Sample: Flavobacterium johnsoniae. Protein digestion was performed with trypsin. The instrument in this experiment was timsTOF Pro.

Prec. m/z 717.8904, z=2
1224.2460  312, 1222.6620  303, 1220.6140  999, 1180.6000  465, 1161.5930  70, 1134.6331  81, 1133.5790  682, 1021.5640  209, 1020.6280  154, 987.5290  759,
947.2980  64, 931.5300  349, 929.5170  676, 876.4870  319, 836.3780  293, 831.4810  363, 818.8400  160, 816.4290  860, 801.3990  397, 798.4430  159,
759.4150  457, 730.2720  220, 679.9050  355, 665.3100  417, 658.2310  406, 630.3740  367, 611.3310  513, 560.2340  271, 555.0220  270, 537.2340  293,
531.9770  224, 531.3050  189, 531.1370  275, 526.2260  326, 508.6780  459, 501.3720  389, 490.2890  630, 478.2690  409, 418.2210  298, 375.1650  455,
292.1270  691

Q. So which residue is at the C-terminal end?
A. Residue: arginine (R).

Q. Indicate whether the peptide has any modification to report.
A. None.

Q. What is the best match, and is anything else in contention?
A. TLSGFIGEVLGWR
Estimated probability: 0.99

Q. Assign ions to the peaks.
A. y3 (418.2210); y4 (531.3050); y5 (630.3740); y6 (759.4150); y7 (816.4290); y8 (929.5170)